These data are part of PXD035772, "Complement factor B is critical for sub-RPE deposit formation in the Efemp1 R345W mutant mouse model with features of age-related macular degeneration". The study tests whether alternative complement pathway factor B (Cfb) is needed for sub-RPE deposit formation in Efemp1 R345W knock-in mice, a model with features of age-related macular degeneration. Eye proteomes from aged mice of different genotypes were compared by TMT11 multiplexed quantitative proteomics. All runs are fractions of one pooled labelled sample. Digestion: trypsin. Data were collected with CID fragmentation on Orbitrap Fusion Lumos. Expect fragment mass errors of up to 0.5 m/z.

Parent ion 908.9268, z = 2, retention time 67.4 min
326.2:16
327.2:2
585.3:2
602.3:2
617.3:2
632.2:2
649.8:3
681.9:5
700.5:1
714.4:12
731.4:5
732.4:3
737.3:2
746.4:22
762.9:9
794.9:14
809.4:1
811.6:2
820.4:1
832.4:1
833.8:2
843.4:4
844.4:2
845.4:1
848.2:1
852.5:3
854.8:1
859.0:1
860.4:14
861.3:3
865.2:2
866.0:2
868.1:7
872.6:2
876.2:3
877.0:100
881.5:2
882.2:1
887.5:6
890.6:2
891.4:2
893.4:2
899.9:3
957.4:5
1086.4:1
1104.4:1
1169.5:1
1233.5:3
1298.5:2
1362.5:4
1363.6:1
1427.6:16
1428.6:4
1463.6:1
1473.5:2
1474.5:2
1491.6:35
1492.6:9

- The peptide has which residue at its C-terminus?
  Leucine or isoleucine, written L/I.

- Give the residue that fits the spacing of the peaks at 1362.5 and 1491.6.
  Subtraction gives 129.1, which matches the residue mass of glutamate (E) (129.0).

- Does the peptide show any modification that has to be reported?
  Yes, it bears a TMT 6/10/11-plex tag on the N-terminus and oxidation on M7.

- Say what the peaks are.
  y(3) (326.2) | b(4) (731.4) | b(8) (1233.5) | b(8)^2 (617.3) | b(9) (1362.5) | b(9)^2 (681.9) | b(10) (1491.6) | b(10)^2 (746.4) | b(11)^2 (794.9) | b(3)-NH3 (585.3) | b(4)-NH3 (714.4) | b(5)-NH3 (843.4) | y(7) or b(5) (860.4) | prec-H2O^2 (899.9) | b(4) M+1 (732.4) | b(5)-NH3 M+1 (844.4) | b(9) M+1 (1363.6) | b(10) M+1 (1492.6)

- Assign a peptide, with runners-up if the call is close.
  (+229.16)-RSEEEPM(+15.99)EEEPPL (confidence 0.95)